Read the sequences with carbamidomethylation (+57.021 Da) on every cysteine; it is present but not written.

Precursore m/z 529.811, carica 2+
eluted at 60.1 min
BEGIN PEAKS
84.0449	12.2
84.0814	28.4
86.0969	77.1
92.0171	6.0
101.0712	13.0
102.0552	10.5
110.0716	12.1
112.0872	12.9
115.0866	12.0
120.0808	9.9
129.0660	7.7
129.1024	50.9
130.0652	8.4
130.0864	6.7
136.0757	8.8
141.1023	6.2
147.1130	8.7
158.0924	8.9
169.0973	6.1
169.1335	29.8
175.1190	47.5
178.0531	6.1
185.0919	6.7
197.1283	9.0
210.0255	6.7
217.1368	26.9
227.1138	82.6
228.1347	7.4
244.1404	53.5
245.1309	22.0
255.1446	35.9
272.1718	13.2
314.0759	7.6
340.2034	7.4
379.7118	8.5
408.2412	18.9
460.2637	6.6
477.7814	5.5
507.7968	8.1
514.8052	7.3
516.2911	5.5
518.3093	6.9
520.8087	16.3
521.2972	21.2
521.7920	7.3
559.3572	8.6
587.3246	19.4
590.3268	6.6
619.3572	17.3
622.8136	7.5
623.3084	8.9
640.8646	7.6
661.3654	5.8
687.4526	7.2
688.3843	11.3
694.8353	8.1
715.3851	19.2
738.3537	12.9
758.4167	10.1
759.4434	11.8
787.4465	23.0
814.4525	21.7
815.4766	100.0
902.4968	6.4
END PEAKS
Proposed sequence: SRPVTFVPR (high)
PTMs: none | Formula: C48H79N15O12 | Monoisotopic mass: 1057.6033 Da | Bonds covered: 6 of 8 | Neutral mass: 1057.607 Da | Peptide ends: one end was not made by the enzyme | Order taken from the database: S1-R2, P3-V4
Fragment annotation:
immonium R-NH3	112.09
immonium F	120.08
y1-NH3	158.09
int PV-CO	169.13
y1	175.12
int PV	197.13
b2-NH3	227.11
b2	244.14
y2-NH3	255.14
y2	272.17
y7++	408.24
y8-NH3++	477.78
y4	518.31
precursor-H2O++	520.81
precursor-NH3++	521.30
y5	619.36
b6	688.38
b7	787.45
y7	815.48

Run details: Organisms in this study: Homo sapiens and Mus musculus. Proteins were subjected to digestion with trypsin. These spectra were measured on Q Exactive.